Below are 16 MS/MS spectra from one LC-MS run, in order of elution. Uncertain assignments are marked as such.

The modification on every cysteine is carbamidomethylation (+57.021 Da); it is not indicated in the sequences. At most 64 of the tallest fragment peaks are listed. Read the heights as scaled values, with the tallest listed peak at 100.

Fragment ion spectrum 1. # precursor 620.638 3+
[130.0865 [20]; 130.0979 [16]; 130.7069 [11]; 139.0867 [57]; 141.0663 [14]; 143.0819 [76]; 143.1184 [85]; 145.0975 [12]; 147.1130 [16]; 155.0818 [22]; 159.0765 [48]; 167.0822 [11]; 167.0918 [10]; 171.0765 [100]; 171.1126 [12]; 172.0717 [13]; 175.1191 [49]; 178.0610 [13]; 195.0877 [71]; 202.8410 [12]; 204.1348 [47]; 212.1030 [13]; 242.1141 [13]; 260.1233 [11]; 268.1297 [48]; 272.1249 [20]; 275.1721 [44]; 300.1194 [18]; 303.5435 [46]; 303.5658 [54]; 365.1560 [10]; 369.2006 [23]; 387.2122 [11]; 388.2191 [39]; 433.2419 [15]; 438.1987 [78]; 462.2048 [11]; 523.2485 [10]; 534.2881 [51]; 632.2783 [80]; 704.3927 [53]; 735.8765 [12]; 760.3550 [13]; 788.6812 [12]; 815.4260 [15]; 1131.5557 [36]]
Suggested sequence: GHP[Oxidation]GPP[Oxidation]GPP[Oxidation]GEQGLTGTAGK
Conf.: 0.65
Fragment matches: y1-NH3 at 130.0865; y1 at 147.1130; a2 at 167.0918; b2 at 195.0877; y2 at 204.1348; int TGT-H2O at 242.1141; int TGT at 260.1233; int P[Oxidation]GP at 268.1297; y3 at 275.1721; int P[Oxidation]GE at 300.1194; b4 at 365.1560; y5 at 433.2419; int P[Oxidation]GPP[Oxidation]G at 438.1987; b5 at 462.2048; y6 at 534.2881; b7 at 632.2783; y8 at 704.3927; y9-NH3 at 815.4260; y12 at 1131.5557

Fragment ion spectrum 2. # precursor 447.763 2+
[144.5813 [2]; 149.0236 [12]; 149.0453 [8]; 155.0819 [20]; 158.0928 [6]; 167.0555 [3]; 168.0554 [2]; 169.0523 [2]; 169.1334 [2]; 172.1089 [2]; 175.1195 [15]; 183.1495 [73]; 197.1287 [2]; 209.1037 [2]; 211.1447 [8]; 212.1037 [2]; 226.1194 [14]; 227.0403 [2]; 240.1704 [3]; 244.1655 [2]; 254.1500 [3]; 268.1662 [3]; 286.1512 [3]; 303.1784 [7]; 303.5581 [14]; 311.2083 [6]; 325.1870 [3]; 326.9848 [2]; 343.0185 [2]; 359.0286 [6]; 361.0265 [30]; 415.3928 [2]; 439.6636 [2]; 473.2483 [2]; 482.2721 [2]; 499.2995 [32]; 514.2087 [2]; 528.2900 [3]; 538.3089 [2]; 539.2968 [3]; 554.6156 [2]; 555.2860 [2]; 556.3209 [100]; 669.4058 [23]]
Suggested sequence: AGPIGPVGAR
Conf.: 0.99
Theoretical neutral mass: 893.5083 Da
Specificity: one end was not made by the enzyme
Fragment matches: int GP at 155.0819; y1-NH3 at 158.0928; int PV-CO at 169.1334; y1 at 175.1195; int PI-CO at 183.1495; int PV at 197.1287; int PI at 211.1447; b3 at 226.1194; int GPV at 254.1500; int GPI at 268.1662; y3-NH3 at 286.1512; y3 at 303.1784; int GPIG at 325.1870; y5-NH3 at 482.2721; y5 at 499.2995; y6-NH3 at 539.2968; y6 at 556.3209; y7 at 669.4058

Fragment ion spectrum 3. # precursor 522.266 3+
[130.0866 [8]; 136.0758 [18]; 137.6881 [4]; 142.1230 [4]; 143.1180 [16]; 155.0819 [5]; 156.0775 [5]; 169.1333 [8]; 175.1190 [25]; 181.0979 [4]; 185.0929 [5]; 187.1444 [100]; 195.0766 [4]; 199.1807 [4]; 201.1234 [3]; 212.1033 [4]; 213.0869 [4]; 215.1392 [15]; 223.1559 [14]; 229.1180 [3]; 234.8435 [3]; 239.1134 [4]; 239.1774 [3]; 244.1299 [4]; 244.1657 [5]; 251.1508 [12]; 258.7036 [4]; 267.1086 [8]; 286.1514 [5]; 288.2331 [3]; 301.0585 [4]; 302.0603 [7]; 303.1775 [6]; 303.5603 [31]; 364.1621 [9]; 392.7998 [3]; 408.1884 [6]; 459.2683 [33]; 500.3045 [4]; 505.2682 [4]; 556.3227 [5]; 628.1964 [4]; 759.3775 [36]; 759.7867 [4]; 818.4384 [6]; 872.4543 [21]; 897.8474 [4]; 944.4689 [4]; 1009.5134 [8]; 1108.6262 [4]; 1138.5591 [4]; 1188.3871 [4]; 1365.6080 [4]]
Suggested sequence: TLDPEHLGQN[Deamidated]GVQR
Conf.: 0.95
Alternatives: TLDPEHLGQ[Deamidated]NGVQR - 0.05
Localization is not certain.
Theoretical neutral mass: 1563.7641 Da
Fragment matches, assuming the first: y1 at 175.1190; int DP-CO at 185.0929; a2 at 187.1444; int LD-CO at 201.1234; int DP at 213.0869; b2 at 215.1392; int HL-CO at 223.1559; int LD at 229.1180; int EH-CO at 239.1134; int HL at 251.1508; int EH at 267.1086; y2-NH3 at 286.1514; y2 at 303.1775; int PEH at 364.1621; y4 at 459.2683; y9²⁺ at 505.2682; y7 at 759.3775; y8 at 872.4543; y9 at 1009.5134; y10 at 1138.5591

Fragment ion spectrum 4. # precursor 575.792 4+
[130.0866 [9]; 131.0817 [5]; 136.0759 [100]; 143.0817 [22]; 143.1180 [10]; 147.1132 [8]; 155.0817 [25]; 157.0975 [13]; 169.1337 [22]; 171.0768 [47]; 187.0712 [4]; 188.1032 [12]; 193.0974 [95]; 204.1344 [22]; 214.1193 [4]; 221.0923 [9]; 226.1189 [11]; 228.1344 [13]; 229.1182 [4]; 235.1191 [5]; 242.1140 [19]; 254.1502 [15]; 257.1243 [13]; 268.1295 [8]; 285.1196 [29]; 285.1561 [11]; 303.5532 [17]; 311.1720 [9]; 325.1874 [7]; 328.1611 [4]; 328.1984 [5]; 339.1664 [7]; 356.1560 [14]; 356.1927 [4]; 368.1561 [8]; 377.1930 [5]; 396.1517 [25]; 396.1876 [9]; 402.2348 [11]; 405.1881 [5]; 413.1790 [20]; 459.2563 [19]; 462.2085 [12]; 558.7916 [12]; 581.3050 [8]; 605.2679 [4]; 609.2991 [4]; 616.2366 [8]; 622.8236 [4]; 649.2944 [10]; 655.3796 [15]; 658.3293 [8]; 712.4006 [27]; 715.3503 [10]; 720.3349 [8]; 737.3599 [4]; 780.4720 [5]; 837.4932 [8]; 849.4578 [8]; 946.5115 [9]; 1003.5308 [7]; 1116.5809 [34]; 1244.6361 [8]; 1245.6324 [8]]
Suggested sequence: GYP[Oxidation]GNAGPVGAVGAP[Oxidation]GPHGPVGPTGK
Conf.: 0.35
Fragment matches: y1-NH3 at 130.0866; imm(Y) at 136.0759; int P[Oxidation]G-CO at 143.0817; y1 at 147.1132; int GP at 155.0817; int VG at 157.0975; int P[Oxidation]G at 171.0768; a2 at 193.0974; y2 at 204.1344; b2 at 221.0923; int AGP at 226.1189; int VGA at 228.1344; int PH at 235.1191; int GAP[Oxidation] at 242.1140; int GPV at 254.1502; int P[Oxidation]GP at 268.1295; int P[Oxidation]GN at 285.1196; int GAVG at 285.1561; int GPVG at 311.1720; int AGPV at 325.1874; int AP[Oxidation]GP at 339.1664; int P[Oxidation]GNA at 356.1560; y4 at 402.2348; int P[Oxidation]GPH at 405.1881; int P[Oxidation]GNAG at 413.1790; y5 at 459.2563; int P[Oxidation]GPHG at 462.2085; y12²⁺ at 558.7916; b7-NH3 at 616.2366; y14²⁺ at 622.8236; y7 at 655.3796; y8 at 712.4006; y9 at 849.4578; y10 at 946.5115; y11 at 1003.5308; y12 at 1116.5809; y14 at 1244.6361; y14 iso1 at 1245.6324

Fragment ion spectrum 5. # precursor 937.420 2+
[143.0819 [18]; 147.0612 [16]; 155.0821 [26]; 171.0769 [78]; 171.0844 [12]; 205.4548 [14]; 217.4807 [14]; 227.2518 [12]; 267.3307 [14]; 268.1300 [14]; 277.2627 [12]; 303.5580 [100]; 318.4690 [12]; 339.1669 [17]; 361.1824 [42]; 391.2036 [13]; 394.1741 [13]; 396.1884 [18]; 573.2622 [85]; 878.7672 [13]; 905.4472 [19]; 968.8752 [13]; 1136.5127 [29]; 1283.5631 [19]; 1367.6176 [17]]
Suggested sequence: ITDNM[Oxidation]FCAGFKPDEGR
Conf.: 0.90
Theoretical neutral mass: 1872.8135 Da
Fragment matches: y3 at 361.1824; y5 at 573.2622; y8 at 905.4472; y10 at 1136.5127

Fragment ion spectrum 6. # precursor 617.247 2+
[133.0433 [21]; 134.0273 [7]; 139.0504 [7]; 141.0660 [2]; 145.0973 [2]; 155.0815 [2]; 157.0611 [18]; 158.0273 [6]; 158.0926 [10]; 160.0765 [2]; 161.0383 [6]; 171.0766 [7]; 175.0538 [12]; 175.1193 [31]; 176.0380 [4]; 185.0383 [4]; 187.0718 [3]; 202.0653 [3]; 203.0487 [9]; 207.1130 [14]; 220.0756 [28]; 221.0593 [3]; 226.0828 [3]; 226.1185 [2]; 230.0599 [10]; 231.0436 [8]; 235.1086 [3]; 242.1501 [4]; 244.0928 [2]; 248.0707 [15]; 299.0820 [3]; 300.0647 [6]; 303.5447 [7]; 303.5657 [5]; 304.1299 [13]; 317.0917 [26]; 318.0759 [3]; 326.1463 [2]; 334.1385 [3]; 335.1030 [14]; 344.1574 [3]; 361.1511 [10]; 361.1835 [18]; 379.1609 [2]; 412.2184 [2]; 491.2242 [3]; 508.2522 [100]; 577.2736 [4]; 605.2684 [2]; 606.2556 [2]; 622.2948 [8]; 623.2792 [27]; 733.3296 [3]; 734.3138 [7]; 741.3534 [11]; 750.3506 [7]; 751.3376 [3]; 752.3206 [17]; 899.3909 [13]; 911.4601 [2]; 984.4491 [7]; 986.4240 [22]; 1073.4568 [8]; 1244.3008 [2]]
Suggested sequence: CSSFQ[Deamidated]N[Deamidated]FGER
Conf.: 0.95
Theoretical neutral mass: 1232.4768 Da
Fragment matches: a1 at 133.0433; y1-NH3 at 158.0926; y1 at 175.1193; int GE at 187.0718; int SF-CO at 207.1130; a2 at 220.0756; b2-H2O at 230.0599; int SF at 235.1086; b2 at 248.0707; b3-H2O at 317.0917; int FGE at 334.1385; b3 at 335.1030; y3-NH3 at 344.1574; y3 at 361.1835; y4-NH3 at 491.2242; y4 at 508.2522; y5-H2O at 605.2684; y5-NH3 at 606.2556; y5 at 623.2792; y6-H2O at 734.3138; y6 at 752.3206; y7 at 899.3909; y8 at 986.4240; y9 at 1073.4568

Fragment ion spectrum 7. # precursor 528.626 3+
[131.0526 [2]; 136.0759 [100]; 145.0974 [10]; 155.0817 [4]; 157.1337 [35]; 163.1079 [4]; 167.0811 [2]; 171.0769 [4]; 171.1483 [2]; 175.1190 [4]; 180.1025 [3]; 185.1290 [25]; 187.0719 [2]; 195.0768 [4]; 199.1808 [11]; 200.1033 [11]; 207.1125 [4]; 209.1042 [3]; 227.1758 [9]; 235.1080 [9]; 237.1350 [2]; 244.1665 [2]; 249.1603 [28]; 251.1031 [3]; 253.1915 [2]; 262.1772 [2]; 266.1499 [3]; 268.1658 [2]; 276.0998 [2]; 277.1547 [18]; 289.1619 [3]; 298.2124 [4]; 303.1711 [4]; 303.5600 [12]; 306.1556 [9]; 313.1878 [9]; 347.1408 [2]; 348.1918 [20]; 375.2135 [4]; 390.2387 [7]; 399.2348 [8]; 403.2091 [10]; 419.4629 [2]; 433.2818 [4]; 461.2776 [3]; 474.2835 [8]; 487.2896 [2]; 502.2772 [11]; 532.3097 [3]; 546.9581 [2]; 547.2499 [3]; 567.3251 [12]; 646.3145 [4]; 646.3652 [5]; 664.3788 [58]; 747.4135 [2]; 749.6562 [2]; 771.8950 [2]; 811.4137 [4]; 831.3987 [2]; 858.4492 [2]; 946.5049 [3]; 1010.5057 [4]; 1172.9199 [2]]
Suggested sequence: not identified

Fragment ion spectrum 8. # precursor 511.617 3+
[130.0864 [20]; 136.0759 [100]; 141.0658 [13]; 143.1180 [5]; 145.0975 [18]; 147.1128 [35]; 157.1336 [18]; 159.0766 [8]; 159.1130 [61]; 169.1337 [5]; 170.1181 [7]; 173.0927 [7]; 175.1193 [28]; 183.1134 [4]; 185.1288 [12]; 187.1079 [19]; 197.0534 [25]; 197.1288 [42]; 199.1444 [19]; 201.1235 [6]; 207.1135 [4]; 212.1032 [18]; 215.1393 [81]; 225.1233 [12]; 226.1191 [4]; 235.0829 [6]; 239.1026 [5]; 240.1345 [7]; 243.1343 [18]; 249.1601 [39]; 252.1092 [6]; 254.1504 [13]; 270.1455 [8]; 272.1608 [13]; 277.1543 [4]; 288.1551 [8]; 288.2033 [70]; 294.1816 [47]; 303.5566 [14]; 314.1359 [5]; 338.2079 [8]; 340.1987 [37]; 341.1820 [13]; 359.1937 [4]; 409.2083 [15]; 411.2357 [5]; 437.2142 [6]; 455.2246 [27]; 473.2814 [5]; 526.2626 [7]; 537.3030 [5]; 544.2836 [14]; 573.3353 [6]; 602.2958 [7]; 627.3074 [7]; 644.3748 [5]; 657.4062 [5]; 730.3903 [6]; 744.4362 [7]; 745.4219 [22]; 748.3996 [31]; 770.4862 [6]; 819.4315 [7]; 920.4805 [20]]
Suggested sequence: ELLASVTAPNKN[Deamidated]FK
Conf.: 0.99
Theoretical neutral mass: 1531.8246 Da
Fragment matches: y1-NH3 at 130.0864; y1 at 147.1128; a2 at 215.1393; b2-H2O at 225.1233; b2 at 243.1343; int LAS-H2O at 254.1504; int TAP at 270.1455; int LAS at 272.1608; y2-NH3 at 277.1543; int SVT at 288.1551; y2 at 294.1816; b3-H2O at 338.2079; int PNK at 340.1987; int ASVT at 359.1937; y3 at 409.2083; int APNK at 411.2357; int PNKN[Deamidated] at 455.2246; y4 at 537.3030; int PNKN[Deamidated]F at 602.2958; y6 at 748.3996; y7 at 819.4315; y8 at 920.4805

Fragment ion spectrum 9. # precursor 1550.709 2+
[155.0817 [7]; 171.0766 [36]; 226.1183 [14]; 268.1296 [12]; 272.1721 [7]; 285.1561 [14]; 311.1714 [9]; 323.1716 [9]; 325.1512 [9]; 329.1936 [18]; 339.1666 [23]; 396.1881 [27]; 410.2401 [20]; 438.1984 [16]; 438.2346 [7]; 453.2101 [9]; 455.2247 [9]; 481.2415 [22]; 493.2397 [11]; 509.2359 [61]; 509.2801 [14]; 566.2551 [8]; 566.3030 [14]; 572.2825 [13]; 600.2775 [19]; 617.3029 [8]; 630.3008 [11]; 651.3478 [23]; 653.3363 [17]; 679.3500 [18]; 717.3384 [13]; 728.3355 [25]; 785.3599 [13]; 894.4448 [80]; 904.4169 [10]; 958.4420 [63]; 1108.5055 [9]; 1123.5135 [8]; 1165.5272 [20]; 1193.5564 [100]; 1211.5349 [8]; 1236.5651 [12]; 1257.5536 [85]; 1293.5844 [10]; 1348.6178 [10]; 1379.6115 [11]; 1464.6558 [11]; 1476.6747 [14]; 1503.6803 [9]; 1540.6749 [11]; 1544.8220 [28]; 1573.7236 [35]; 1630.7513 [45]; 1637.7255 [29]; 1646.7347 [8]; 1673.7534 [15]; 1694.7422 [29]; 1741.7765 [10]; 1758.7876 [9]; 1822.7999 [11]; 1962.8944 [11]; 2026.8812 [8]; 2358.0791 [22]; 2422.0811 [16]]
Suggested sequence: GLP[Oxidation]GPP[Oxidation]GAP[Oxidation]GPQGFQGPPGEP[Oxidation]GEP[Oxidation]GASGPM[Oxidation]GPR
Conf.: 0.25
Alternatives: GLP[Oxidation]GPP[Oxidation]GAP[Oxidation]GPQGFQGPPGEP[Oxidation]GEP[Oxidation]GASGP[Oxidation]MGPR - 0.15
Localization is not certain.
Fragment matches, assuming the first: int P[Oxidation]GP at 268.1296; y2 at 272.1721; b4-H2O at 323.1716; int GPP[Oxidation]G at 325.1512; y3 at 329.1936; int PP[Oxidation]GA at 339.1666; int P[Oxidation]GPQ at 396.1881; a5 at 410.2401; int P[Oxidation]GPP[Oxidation]G at 438.1984; b5 at 438.2346; int P[Oxidation]GPQG at 453.2101; int P[Oxidation]GPP[Oxidation]GA at 509.2359; y5-CH4SO at 509.2801; y6-CH4SO at 566.3030; int P[Oxidation]GPQGF at 600.2775; y6 at 630.3008; a8 at 651.3478; y7-CH4SO at 653.3363; b8 at 679.3500; y7 at 717.3384; y10-CH4SO at 894.4448; y10 at 958.4420; y13-CH4SO at 1193.5564; y25²⁺ at 1211.5349; y13 at 1257.5536; y15-CH4SO at 1379.6115; y16-CH4SO at 1476.6747; y16 at 1540.6749; y17-CH4SO at 1573.7236; y18-CH4SO at 1630.7513; y17 at 1637.7255; y18 at 1694.7422; y19 at 1822.7999; y21-CH4SO at 1962.8944; y21 at 2026.8812; y25-CH4SO at 2358.0791; y25 at 2422.0811

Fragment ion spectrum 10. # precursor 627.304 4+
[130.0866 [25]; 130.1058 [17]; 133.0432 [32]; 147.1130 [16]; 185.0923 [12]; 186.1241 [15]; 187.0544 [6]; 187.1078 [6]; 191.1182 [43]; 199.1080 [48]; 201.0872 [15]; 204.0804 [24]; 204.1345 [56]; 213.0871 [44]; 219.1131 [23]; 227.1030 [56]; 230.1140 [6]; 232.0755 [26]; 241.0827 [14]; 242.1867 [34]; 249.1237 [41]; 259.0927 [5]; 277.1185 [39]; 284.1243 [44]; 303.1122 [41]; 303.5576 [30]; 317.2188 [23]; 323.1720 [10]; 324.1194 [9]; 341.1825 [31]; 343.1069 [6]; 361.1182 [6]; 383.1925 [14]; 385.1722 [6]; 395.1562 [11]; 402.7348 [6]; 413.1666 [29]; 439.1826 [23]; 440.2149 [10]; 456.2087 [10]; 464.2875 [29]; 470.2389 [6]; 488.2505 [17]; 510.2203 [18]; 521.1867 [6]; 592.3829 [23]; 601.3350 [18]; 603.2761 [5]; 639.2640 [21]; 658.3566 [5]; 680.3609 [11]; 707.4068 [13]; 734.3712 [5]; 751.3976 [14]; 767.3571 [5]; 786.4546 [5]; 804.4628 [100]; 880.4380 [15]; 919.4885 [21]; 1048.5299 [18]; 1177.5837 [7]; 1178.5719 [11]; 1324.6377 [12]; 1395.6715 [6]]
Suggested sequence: LKPEPDAQ[Deamidated]CAAFQ[Deamidated]EDPDKFLGK
Conf.: 0.90
Alternatives: LKPEPDAQCAAFQ[Deamidated]EDPDKFLGK at M+1 - 0.05
The extra dalton could be deamidation or an isotope peak.
Theoretical neutral mass: 2505.1734 Da
Fragment matches, assuming the first: y1-NH3 at 130.0866; imm(C(cam)) at 133.0432; y1 at 147.1130; y2-H2O at 186.1241; y2-NH3 at 187.1078; y2 at 204.1345; b2 at 242.1867; int PDA at 284.1243; int CAA at 303.1122; y3 at 317.2188; int PDK at 341.1825; int AQ[Deamidated]C at 361.1182; y7²⁺ at 402.7348; int EPDA at 413.1666; int PEPD at 439.1826; int DPDK at 456.2087; y4 at 464.2875; int PDKF at 488.2505; int PEPDA at 510.2203; int FQ[Deamidated]ED at 521.1867; y5 at 592.3829; int PDKFL at 601.3350; int PEPDAQ[Deamidated] at 639.2640; int PDKFLG at 658.3566; b6 at 680.3609; y6 at 707.4068; b7-NH3 at 734.3712; b7 at 751.3976; y7-H2O at 786.4546; y7 at 804.4628; b8 at 880.4380; y8 at 919.4885; y9 at 1048.5299; y10 at 1177.5837; y11 at 1324.6377; y12 at 1395.6715

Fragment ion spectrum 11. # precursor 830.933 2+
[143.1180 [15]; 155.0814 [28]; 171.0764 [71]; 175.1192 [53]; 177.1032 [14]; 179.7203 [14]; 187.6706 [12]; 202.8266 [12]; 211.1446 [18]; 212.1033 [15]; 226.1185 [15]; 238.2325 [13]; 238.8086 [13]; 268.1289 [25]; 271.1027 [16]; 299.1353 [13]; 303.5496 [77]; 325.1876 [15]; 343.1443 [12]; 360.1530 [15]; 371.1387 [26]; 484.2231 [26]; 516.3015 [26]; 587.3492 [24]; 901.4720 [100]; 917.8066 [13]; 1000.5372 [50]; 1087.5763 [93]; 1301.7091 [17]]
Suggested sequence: SGSGATLSVAGADVQ[Deamidated]ALR
Conf.: 0.85
Theoretical neutral mass: 1659.8428 Da
Fragment matches: y1 at 175.1192; b4-H2O at 271.1027; b5 at 360.1530; y5 at 587.3492; y9 at 901.4720; y10 at 1000.5372; y11 at 1087.5763; y13 at 1301.7091

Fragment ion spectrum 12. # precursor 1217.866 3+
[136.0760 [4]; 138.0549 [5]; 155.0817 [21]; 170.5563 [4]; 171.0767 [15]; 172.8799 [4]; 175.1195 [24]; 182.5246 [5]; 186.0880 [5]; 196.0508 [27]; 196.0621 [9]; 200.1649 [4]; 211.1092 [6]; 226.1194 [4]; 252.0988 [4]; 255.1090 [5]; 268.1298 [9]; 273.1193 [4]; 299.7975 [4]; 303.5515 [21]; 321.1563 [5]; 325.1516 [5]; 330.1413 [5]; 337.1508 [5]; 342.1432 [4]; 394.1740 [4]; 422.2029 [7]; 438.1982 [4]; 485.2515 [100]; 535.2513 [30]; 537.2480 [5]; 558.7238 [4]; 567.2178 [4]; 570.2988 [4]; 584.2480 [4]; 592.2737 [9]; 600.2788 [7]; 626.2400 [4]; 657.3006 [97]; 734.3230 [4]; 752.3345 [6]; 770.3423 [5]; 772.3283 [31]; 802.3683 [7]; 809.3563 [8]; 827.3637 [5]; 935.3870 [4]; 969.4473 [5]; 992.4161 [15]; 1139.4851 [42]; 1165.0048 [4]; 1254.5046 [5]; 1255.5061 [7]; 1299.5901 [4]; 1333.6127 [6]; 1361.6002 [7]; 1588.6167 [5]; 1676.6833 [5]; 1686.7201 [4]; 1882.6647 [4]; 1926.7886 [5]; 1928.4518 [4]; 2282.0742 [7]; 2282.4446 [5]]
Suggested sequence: unassigned

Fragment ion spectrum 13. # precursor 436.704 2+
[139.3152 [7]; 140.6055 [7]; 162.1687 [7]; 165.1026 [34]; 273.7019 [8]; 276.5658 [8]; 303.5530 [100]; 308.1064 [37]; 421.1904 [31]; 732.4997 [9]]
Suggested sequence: not identified

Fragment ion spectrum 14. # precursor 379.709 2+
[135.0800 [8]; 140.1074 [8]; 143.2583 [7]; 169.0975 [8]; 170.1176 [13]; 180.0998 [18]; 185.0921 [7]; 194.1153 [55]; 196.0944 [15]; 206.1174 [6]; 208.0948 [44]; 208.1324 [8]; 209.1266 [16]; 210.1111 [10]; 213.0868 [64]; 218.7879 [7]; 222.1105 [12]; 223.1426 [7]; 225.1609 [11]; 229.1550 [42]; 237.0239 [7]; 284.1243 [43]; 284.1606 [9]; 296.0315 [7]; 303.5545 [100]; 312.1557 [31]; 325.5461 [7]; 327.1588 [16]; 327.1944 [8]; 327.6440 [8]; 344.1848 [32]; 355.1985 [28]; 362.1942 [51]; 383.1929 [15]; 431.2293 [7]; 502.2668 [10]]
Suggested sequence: APDVFPL
Conf.: 0.45
Fragment matches: b2 at 169.0975; y2 at 229.1550; b3 at 284.1243; a4 at 355.1985; b4 at 383.1929

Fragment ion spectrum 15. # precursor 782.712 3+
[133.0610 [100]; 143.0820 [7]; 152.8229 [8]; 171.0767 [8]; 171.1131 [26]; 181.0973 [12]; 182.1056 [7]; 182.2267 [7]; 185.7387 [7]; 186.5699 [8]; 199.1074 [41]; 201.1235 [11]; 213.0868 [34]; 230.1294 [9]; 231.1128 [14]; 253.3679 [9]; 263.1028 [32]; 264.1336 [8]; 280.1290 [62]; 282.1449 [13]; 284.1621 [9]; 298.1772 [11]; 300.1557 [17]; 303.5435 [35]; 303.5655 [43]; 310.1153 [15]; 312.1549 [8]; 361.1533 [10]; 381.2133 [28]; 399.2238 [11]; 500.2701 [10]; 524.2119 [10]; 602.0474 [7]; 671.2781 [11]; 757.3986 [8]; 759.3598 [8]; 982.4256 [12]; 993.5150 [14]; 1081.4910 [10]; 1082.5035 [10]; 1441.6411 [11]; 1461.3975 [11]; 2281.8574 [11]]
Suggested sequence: TPTVTCVVVDVGHDFPDVQFN
Conf.: 0.90
Theoretical neutral mass: 2345.0998 Da
Specificity: one end was not made by the enzyme
Fragment matches: y1 at 133.0610; a2 at 171.1131; b2-H2O at 181.0973; b2 at 199.1074; int TV at 201.1235; int PD at 213.0868; y2-NH3 at 263.1028; y2 at 280.1290; b3-H2O at 282.1449; int PTV at 298.1772; b3 at 300.1557; int GHD at 310.1153; int PDV at 312.1549; int VTC at 361.1533; b4-H2O at 381.2133; b4 at 399.2238; b5 at 500.2701

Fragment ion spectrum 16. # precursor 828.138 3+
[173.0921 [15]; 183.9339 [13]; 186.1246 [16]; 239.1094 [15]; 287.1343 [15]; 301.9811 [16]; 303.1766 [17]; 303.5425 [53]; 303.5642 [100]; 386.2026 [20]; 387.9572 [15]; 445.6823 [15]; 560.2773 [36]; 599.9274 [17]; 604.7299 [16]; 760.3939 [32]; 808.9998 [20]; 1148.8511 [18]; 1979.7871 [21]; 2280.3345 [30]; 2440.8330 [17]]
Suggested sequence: TANVLLSPLSVATALSALSLGAEQR
Conf.: 0.90
Theoretical neutral mass: 2481.3803 Da
Specificity: one end was not made by the enzyme
Fragment matches: b2 at 173.0921; b3 at 287.1343; y2 at 303.1766; b4 at 386.2026; y5 at 560.2773; y7 at 760.3939

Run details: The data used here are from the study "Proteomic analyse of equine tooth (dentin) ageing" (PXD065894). Species of origin: Equus caballus. Experimental condition: material: dentin. Enzyme used for proteolysis: trypsin. Instrument of acquisition: Q Exactive HF.